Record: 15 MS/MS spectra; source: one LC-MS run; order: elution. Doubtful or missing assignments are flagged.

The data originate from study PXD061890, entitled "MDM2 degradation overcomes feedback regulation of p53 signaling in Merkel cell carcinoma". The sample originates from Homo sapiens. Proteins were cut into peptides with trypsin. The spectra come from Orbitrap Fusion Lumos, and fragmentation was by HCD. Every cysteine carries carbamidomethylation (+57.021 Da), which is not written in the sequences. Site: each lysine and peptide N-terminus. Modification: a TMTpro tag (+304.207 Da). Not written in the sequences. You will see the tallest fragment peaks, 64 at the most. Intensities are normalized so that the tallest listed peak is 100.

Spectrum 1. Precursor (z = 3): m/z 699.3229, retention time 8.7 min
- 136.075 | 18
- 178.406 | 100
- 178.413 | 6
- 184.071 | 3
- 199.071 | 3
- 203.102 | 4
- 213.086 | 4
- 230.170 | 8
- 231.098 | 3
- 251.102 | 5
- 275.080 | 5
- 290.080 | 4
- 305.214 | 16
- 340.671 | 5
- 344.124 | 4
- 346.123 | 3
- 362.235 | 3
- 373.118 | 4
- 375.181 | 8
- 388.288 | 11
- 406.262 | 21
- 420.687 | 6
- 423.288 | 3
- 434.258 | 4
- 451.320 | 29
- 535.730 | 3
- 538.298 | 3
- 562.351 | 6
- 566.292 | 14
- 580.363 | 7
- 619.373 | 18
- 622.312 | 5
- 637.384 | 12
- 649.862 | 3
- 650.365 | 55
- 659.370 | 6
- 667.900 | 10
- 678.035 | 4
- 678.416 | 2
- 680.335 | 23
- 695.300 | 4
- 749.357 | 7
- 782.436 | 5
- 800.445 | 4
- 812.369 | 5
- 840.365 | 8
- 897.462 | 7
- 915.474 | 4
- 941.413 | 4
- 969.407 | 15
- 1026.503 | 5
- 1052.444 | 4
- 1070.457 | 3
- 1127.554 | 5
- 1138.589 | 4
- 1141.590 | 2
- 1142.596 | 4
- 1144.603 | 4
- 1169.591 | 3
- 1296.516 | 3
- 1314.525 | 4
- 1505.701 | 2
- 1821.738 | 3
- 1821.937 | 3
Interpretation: unidentified

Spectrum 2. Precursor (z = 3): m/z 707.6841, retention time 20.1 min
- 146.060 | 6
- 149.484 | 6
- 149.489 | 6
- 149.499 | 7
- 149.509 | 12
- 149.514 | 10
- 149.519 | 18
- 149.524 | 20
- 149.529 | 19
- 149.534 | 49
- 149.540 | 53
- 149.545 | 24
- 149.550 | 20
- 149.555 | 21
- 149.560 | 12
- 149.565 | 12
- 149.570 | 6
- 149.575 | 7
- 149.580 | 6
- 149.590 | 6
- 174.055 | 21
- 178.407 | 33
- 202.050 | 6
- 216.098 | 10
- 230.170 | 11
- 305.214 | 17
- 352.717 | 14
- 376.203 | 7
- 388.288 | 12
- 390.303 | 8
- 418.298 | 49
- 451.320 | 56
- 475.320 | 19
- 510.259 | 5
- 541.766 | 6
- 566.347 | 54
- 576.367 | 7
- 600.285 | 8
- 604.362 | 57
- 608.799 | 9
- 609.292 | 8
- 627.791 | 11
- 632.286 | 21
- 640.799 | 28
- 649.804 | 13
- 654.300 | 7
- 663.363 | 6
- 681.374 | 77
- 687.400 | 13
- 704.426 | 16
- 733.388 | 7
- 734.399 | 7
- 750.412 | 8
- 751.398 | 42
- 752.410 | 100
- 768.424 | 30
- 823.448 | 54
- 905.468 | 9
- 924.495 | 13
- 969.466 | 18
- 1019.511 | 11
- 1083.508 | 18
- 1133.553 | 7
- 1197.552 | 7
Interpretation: LGEM(+15.99)W(+31.99)NNTAADDK, probability 90%
Peak identities: 451.32 y1, 566.35 y2, 681.37 y3, 752.41 y4, 823.45 y5, 924.50 y6, 418.30 b1, 475.32 b2, 604.36 b3, 751.40 b4, 969.47 b5, 1083.51 b6, 1197.55 b7, 663.36 y3-H2O, 734.40 y4-H2O, 687.40 b4-CH4SO, 733.39 b4-H2O, 905.47 b5-CH4SO, 1019.51 b6-CH4SO, 1133.55 b7-CH4SO, 390.30 a1, 576.37 a3, 216.10 int(NT), 305.21 intact tag

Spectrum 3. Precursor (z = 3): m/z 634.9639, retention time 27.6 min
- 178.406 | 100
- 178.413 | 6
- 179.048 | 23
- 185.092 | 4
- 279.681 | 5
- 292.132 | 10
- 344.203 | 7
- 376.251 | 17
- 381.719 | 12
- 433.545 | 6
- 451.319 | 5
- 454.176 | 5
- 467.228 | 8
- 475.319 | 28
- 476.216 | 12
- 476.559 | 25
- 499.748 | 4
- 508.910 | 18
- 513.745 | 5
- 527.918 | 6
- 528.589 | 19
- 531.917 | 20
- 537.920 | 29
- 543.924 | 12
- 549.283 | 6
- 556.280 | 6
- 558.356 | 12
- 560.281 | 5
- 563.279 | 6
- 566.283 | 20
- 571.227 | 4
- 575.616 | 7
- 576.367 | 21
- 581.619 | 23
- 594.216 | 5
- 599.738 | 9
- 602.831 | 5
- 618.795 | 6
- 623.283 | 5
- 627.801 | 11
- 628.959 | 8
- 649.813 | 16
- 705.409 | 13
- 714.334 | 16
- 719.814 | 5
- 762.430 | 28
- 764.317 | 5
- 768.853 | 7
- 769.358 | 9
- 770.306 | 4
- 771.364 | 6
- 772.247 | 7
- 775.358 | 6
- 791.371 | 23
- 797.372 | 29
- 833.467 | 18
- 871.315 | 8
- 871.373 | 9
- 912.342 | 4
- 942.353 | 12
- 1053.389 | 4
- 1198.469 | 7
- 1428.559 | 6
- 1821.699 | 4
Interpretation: AVTEGAQAVEEPSIC and a calcium ion in place of two protons (+37.947 Da), position not fixed by the fragments, probability 90%
Peak identities: 179.05 y1, 292.13 y2, 476.22 y4, 772.25 y6, 871.32 y7, 942.35 y8, 1198.47 y11, 1428.56 y13, 376.25 b1, 475.32 b2, 576.37 b3, 705.41 b4, 762.43 b5, 833.47 b6, 1053.39 y9-NH3, 558.36 b3-H2O, 628.96 prec-H2O+++

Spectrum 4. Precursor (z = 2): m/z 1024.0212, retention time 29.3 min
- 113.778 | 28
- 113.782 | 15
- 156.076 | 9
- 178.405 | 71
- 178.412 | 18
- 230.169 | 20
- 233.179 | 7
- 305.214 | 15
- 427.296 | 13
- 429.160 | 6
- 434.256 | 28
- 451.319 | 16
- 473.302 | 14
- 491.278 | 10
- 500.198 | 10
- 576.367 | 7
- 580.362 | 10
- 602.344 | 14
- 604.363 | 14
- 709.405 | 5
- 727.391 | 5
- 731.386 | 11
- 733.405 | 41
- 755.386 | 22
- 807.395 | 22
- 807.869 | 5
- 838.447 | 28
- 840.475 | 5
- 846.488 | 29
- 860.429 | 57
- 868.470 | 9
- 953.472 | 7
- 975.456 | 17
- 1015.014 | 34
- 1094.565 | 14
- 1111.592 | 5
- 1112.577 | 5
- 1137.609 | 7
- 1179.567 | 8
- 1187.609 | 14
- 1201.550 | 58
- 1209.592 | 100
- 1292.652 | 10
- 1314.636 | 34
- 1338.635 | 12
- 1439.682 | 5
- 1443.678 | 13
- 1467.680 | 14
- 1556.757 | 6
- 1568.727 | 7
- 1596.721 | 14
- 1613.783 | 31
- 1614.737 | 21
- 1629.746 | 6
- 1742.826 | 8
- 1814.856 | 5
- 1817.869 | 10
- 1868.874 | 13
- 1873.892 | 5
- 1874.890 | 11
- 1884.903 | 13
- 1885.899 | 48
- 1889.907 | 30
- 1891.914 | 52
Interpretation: EGLELPEDEEEK plus a sodium ion in place of a proton (+21.982 Da), site not determined, probability 90%
Peak identities: 451.32 y1, 580.36 y2, 709.41 y3, 838.45 y4, 975.46 y5, 1201.55 y7, 1314.64 y8, 1443.68 y9, 1556.76 y10, 1613.78 y11, 807.40 y11++, 434.26 b1, 491.28 b2, 604.36 b3, 733.41 b4, 846.49 b5, 1209.59 b8, 1338.64 b9, 1467.68 b10, 1596.72 b11, 576.37 a3, 1439.68 a10, 1568.73 a11, 1015.01 prec-H2O++, 305.21 intact tag

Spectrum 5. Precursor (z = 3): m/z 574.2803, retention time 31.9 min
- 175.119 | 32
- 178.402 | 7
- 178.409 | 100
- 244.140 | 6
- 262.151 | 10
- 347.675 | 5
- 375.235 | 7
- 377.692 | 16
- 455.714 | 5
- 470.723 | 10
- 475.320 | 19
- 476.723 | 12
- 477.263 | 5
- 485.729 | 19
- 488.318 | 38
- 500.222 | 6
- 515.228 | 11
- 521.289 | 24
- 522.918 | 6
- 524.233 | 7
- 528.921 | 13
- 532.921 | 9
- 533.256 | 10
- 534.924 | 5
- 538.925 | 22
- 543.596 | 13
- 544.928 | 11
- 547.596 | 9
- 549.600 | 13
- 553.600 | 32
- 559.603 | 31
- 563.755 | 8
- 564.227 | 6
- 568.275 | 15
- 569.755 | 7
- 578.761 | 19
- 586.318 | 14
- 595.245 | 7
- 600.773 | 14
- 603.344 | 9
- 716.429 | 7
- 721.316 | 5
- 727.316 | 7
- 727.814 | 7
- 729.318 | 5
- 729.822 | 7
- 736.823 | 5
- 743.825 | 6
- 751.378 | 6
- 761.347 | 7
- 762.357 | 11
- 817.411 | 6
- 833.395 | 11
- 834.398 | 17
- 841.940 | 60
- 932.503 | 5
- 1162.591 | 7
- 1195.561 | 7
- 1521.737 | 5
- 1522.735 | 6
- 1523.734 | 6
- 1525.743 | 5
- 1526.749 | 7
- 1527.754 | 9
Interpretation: TDTESELDLISR + a calcium ion in place of two protons (+37.947 Da) (site open), probability 90%
Peak identities: 175.12 y1, 262.15 y2, 375.24 y3, 488.32 y4, 377.69 y6++, 485.73 y8++, 600.77 y10++, 521.29 b2, 751.38 b4, 244.14 y2-H2O, 476.72 y8-H2O++, 568.28 prec-H2O+++

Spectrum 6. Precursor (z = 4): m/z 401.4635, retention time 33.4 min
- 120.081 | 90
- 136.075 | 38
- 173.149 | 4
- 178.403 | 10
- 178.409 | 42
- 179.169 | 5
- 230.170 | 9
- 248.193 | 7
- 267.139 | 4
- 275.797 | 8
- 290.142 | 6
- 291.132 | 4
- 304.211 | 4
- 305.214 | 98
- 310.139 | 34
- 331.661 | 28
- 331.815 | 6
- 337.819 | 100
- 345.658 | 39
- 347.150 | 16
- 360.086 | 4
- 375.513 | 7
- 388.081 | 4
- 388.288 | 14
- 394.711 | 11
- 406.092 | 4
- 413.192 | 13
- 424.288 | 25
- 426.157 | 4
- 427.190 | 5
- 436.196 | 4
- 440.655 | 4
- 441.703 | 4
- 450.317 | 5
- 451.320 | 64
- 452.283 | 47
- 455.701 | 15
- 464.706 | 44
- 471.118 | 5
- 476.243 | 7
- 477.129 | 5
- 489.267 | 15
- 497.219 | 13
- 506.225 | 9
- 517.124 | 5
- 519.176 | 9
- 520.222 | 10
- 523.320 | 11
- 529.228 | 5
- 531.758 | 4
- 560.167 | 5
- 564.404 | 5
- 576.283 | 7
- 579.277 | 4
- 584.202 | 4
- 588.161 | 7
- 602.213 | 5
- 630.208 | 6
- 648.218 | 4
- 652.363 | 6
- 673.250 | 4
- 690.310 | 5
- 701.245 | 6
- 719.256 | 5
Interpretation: no reliable match

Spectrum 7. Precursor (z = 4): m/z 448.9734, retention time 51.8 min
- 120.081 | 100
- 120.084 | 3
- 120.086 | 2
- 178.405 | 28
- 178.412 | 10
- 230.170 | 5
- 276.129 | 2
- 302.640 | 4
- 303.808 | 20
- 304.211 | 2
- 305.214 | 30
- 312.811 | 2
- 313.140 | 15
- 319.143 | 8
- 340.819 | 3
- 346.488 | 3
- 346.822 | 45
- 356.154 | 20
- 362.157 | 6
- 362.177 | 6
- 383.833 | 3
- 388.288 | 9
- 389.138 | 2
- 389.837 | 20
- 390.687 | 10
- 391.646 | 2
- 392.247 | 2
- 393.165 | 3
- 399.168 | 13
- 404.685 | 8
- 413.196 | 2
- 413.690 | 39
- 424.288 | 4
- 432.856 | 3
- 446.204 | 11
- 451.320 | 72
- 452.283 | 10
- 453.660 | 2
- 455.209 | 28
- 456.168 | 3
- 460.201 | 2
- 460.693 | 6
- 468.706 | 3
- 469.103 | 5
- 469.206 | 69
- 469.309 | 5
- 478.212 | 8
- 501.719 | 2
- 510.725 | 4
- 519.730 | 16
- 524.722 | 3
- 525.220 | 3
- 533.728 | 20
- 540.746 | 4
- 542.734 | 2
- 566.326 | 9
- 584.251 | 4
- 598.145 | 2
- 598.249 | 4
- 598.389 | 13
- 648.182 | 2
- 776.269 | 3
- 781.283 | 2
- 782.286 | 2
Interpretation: FNFGEEEFK + a calcium ion in place of two protons (+37.947 Da) (site open), probability 90%
Peak identities: 451.32 y1, 598.39 y2, 540.75 y6++, 452.28 b1, 566.33 b2, 424.29 a1, 120.08 imm. F, 305.21 intact tag

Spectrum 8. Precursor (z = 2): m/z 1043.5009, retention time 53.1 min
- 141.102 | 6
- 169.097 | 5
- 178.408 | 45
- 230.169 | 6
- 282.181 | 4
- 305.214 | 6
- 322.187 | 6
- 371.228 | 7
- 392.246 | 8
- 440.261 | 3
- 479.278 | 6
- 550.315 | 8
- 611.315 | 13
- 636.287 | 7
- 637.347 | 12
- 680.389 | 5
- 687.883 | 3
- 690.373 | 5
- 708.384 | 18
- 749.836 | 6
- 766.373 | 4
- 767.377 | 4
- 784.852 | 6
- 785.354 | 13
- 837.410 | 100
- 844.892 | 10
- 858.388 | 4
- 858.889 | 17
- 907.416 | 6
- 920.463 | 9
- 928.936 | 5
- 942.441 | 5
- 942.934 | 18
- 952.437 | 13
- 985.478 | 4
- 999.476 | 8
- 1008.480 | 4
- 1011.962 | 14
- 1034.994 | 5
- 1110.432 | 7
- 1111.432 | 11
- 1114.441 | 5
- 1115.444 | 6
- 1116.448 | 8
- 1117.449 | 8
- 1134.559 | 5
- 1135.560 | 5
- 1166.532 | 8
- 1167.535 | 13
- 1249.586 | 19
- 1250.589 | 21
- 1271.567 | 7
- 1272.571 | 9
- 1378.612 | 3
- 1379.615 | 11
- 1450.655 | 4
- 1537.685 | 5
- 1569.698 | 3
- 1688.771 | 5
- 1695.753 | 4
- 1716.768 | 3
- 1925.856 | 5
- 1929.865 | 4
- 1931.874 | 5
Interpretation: SSASAPDVDDPEAFPALA with a sodium ion in place of a proton (+21.982 Da) (unlocalised), probability 90%
Peak identities: 371.23 y4, 837.41 y8, 952.44 y9, 1166.53 y11, 1378.61 y13, 392.25 b1, 479.28 b2, 550.32 b3, 637.35 b4, 708.38 b5, 920.46 b7, 1134.56 b9, 1249.59 b10, 690.37 b5-H2O, 680.39 a5, 1034.99 prec-NH3++, 282.18 int(PAL), 305.21 intact tag, 1135.56 b9 isotope, 1250.59 b10 isotope

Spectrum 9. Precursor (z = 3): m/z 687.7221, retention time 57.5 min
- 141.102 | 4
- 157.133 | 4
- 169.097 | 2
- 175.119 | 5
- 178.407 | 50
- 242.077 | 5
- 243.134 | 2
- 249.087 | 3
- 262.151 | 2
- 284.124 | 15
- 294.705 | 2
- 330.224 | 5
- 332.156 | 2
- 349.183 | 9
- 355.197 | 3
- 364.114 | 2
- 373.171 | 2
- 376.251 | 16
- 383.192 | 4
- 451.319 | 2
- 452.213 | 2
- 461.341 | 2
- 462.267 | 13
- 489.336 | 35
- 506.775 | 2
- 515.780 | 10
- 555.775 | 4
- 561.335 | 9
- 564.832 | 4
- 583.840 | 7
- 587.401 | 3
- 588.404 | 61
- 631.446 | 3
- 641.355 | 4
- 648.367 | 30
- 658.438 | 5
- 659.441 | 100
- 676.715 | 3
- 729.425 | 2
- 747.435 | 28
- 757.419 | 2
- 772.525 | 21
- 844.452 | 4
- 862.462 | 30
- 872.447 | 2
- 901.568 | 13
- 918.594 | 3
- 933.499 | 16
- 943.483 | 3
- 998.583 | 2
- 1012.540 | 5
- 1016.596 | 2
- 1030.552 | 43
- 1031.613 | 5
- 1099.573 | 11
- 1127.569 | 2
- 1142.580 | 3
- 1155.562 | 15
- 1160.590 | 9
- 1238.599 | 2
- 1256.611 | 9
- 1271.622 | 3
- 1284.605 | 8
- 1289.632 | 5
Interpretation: none found

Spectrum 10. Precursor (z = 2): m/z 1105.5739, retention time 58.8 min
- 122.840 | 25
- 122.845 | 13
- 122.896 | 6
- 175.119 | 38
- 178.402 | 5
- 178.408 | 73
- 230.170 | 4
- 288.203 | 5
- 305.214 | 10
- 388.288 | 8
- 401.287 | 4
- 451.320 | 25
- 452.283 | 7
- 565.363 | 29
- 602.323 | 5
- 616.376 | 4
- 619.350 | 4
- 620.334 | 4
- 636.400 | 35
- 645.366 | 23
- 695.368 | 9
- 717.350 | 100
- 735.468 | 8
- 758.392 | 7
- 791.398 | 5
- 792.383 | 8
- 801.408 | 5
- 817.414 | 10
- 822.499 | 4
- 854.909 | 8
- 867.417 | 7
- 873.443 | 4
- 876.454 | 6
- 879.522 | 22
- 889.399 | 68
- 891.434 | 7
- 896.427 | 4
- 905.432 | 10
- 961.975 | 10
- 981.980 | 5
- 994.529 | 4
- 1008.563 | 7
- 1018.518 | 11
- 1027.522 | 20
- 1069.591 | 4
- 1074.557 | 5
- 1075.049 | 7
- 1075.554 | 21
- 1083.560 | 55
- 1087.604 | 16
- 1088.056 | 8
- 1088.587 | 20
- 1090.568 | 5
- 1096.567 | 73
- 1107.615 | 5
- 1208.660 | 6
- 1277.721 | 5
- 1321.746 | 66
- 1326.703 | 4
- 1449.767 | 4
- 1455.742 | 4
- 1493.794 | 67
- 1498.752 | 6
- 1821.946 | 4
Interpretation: FQDGDLTLYQSNTILR plus a sodium ion in place of a proton (+21.982 Da), site not determined, probability 90%
Peak identities: 175.12 y1, 288.20 y2, 401.29 y3, 616.38 y5, 994.53 y8, 1107.62 y9, 1208.66 y10, 1321.75 y11, 1493.79 y13, 452.28 b1, 717.35 b3, 889.40 b5, 1096.57 prec-H2O++, 305.21 intact tag

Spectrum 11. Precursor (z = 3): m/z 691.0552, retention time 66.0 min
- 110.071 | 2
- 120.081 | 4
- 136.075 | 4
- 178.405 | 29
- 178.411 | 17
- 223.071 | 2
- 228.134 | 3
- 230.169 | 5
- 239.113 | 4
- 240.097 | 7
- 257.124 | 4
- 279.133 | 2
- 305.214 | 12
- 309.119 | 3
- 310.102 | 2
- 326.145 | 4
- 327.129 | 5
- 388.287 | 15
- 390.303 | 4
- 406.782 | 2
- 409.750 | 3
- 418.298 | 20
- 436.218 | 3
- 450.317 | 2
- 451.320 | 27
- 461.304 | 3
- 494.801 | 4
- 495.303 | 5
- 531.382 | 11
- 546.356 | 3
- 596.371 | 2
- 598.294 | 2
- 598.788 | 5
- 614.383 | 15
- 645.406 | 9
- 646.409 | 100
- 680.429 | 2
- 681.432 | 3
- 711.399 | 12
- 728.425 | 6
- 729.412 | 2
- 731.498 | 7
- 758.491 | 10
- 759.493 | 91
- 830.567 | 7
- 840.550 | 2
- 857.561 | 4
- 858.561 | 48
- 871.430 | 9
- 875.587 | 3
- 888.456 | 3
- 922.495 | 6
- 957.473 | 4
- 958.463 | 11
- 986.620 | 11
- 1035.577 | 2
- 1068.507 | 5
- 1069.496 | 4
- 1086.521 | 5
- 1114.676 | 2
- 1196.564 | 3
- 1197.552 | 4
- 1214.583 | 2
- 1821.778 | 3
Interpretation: LLDLVQQS(-18.01)CNYK, probability 90%
Peak identities: 451.32 y1, 614.38 y2, 728.43 y3, 888.46 y4, 957.47 y5, 418.30 b1, 531.38 b2, 646.41 b3, 759.49 b4, 858.56 b5, 986.62 b6, 1114.68 b7, 596.37 y2-H2O, 711.40 y3-NH3, 871.43 y4-NH3, 436.22 y4-NH3++, 1068.51 y6-NH3, 1196.56 y7-NH3, 598.29 y7-H2O++, 598.79 y7-NH3++, 840.55 b5-H2O, 390.30 a1, 731.50 a4, 830.57 a5, 228.13 int(VQ), 257.12 int(QQ), 326.15 int(QQS(-18.01)), 136.08 imm. Y, 305.21 intact tag

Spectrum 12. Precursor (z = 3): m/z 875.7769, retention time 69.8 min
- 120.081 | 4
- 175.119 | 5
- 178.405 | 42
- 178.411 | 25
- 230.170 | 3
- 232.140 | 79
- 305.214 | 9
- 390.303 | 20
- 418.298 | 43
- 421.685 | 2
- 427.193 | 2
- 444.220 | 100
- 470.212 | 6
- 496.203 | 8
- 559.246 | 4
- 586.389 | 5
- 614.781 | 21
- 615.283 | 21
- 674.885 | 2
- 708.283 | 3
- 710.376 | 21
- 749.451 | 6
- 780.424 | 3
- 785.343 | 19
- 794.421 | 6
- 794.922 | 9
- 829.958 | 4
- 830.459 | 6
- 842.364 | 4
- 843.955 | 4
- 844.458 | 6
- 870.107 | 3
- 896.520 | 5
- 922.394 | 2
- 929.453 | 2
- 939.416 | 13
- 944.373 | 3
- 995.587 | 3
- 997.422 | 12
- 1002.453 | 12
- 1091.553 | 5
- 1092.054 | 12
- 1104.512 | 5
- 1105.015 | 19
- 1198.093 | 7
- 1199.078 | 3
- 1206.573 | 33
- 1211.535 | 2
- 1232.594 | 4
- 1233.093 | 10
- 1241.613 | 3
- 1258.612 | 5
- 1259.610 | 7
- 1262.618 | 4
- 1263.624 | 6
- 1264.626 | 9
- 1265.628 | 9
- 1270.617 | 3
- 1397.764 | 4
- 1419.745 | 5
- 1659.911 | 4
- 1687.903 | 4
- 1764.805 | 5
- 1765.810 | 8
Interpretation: IPAYFVTVSDPAVPPGEDPDGR with a sodium ion in place of a proton (+21.982 Da) (unlocalised), probability 90%
Peak identities: 175.12 y1, 232.14 y2, 444.22 y4, 559.25 y5, 842.36 y8, 421.69 y8++, 939.42 y9, 470.21 y9++, 1206.57 y12, 1104.51 y21++, 418.30 b1, 586.39 b3, 749.45 b4, 896.52 b5, 995.59 b6, 1419.75 b10, 427.19 y4-NH3, 922.39 y9-NH3, 390.30 a1, 870.11 prec-NH3+++, 496.20 int(PPGED), 120.08 imm. F, 305.21 intact tag

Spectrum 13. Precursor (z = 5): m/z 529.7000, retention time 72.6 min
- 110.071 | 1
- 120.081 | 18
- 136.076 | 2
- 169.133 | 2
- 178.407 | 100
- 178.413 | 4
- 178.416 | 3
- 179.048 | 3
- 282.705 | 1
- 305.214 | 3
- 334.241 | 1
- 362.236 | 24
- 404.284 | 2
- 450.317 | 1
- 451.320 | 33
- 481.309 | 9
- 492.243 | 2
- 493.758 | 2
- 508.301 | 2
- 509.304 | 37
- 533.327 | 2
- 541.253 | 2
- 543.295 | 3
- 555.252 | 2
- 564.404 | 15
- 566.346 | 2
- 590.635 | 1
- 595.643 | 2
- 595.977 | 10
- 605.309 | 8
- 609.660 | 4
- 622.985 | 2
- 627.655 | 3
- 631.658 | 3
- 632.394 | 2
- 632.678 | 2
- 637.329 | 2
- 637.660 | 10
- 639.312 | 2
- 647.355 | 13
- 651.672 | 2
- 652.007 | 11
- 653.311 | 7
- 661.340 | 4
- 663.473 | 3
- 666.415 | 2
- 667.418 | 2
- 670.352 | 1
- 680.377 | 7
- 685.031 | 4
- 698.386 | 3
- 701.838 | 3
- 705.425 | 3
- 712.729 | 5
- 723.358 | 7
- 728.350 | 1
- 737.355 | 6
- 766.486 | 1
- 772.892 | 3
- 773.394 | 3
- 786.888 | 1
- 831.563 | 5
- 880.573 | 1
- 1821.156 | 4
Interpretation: GFPVLLHYQTVSEPAVIK, carrying a calcium ion in place of two protons (+37.947 Da) at an undetermined site, probability 90%
Peak identities: 451.32 y1, 564.40 y2, 282.71 y2++, 663.47 y3, 831.56 y5, 543.30 y7++, 609.66 y13+++, 647.36 y14+++, 712.73 y16+++, 362.24 b1, 509.30 b2, 705.43 b4, 334.24 a1, 481.31 a2, 492.24 int(YQTV), 110.07 imm. H, 120.08 imm. F, 136.08 imm. Y, 305.21 intact tag

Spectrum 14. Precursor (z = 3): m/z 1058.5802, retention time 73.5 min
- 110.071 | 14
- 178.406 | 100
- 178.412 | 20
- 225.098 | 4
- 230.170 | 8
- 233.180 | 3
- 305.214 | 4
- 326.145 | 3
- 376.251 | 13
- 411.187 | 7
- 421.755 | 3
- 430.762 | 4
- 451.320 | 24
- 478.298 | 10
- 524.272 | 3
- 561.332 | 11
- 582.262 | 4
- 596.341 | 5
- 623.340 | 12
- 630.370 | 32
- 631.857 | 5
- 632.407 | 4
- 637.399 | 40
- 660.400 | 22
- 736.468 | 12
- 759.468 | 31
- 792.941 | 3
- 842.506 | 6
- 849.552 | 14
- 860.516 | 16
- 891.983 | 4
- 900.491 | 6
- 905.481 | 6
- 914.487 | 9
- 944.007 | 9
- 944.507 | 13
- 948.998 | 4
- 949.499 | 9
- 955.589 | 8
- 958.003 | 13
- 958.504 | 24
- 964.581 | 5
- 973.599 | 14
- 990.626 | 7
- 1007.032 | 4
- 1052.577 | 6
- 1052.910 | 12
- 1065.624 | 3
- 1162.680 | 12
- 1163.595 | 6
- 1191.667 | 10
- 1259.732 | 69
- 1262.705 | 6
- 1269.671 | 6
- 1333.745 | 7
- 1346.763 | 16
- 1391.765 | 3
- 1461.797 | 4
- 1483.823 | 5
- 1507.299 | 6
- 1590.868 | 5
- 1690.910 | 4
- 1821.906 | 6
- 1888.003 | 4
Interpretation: AGQVVTIW(+31.99)AAGAGATHSPPTDLVWK, probability 90%
Peak identities: 451.32 y1, 637.40 y2, 736.47 y3, 849.55 y4, 964.58 y5, 1065.62 y6, 1162.68 y7, 1259.73 y8, 630.37 y8++, 1346.76 y9, 1483.82 y10, 792.94 y11++, 376.25 b1, 561.33 b3, 660.40 b4, 759.47 b5, 860.52 b6, 973.60 b7, 1191.67 b8, 1262.71 b9, 1333.75 b10, 1461.80 b12, 1690.91 b15, 914.49 b16++, 958.00 b17++, 842.51 b6-H2O, 955.59 b7-H2O, 905.48 b16-H2O++, 949.00 b17-H2O++, 949.50 b17-NH3++, 632.41 a4, 1052.58 prec-H2O+++, 1052.91 prec-NH3+++, 225.10 int(HS), 326.15 int(THS), 411.19 int(PPTD), 524.27 int(PPTDL), 623.34 int(PPTDLV), 110.07 imm. H, 305.21 intact tag, 958.50 b17++ isotope

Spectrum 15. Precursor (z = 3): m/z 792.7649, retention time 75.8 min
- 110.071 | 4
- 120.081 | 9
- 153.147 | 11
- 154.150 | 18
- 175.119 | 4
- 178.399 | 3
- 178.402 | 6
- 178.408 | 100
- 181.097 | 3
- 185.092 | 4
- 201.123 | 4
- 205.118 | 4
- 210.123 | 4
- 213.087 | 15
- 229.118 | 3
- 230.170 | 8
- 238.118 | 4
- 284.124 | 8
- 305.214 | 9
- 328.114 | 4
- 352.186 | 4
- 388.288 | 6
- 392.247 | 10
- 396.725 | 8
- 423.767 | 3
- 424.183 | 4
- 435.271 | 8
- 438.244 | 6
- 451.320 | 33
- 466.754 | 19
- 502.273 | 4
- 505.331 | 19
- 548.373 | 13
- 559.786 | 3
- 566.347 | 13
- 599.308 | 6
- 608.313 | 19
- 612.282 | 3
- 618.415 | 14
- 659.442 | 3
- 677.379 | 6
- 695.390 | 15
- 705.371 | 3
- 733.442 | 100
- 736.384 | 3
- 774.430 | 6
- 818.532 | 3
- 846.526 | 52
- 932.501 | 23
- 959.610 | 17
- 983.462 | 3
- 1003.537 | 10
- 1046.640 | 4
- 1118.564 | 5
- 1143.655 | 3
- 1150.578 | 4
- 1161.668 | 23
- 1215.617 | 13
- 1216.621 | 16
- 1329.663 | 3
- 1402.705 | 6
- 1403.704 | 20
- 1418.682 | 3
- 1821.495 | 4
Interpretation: SLLDIISDPDAGT(-18.01)PEDK, probability 85%; none of these, probability 15%
Peak identities: 451.32 y1, 566.35 y2, 695.39 y3, 396.73 y4++, 438.24 y5++, 932.50 y6, 466.75 y6++, 1003.54 y7, 502.27 y7++, 1118.56 y8, 559.79 y8++, 1215.62 y9, 608.31 y9++, 392.25 b1, 505.33 b2, 618.42 b3, 733.44 b4, 846.53 b5, 959.61 b6, 1046.64 b7, 1161.67 b8, 677.38 y3-H2O, 774.43 y4-H2O, 599.31 y9-H2O++, 1143.66 b8-H2O, 818.53 a5, 181.10 int(T(-18.01)P), 185.09 int(DP-CO), 201.12 int(IS), 213.09 int(DP), 229.12 int(LD), 238.12 int(GT(-18.01)P), 284.12 int(PDA), 328.11 int(DPD), 424.18 int(PDAGT(-18.01)), 305.21 intact tag, 1216.62 y9 isotope